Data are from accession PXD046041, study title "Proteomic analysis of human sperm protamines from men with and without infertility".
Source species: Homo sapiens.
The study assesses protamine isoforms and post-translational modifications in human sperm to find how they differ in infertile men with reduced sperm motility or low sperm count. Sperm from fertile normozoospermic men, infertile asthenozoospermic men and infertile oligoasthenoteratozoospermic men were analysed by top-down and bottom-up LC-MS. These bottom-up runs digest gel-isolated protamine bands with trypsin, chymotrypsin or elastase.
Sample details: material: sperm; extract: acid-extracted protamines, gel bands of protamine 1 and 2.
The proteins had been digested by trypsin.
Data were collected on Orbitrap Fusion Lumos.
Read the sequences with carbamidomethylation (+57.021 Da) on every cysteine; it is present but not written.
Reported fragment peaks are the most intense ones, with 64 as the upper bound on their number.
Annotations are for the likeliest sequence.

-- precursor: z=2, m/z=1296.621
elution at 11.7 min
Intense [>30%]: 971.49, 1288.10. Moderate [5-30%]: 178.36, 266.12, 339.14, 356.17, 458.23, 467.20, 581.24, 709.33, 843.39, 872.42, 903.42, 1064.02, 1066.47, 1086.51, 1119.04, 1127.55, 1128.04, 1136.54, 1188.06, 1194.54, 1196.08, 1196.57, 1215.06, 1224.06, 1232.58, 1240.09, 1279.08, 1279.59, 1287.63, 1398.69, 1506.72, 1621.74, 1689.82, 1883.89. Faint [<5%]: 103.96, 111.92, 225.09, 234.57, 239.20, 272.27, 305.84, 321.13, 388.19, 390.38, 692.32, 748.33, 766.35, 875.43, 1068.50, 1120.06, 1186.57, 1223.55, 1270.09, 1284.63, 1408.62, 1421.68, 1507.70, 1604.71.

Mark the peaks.
266.12 internal HQ
321.13 b(3)-H2O
339.14 b(3)
458.23 y(4)
467.20 b(4)
581.24 b(5)
692.32 b(6)-NH3
709.33 b(6)
766.35 b(7)
872.42 y(7)
903.42 b(8)
971.49 y(8)
1066.47 b(9)
1068.50 y(9)-H2O
1086.51 y(9)
1119.04 y(19)-NH3(2+)
1127.55 y(19)(2+)
1128.04 b(19)-NH3(2+)
1136.54 b(19)(2+)
1194.54 b(10)
1196.08 y(20)(2+)
1215.06 b(21)-NH3(2+)
1223.55 b(21)(2+)
1224.06 b(21)(2+) isotope
1284.63 y(11)
1287.63 precursor-H2O(2+)
1288.10 precursor-NH3(2+)
1398.69 y(12)
1506.72 b(13)
1604.71 b(14)-NH3
1621.74 b(14)
1689.82 y(14)
1883.89 y(16)

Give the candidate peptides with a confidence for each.
NSHQNKGHYQNVVDVREEHSSK (confidence 99%)

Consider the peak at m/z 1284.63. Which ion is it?
Peak at m/z 1284.63, assigned y(11): the last 11 residues (VVDVREEHSSK), charge 1+.

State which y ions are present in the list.
y4, y7, y8, y9, y11, y12, y14, y16, y19 and y20.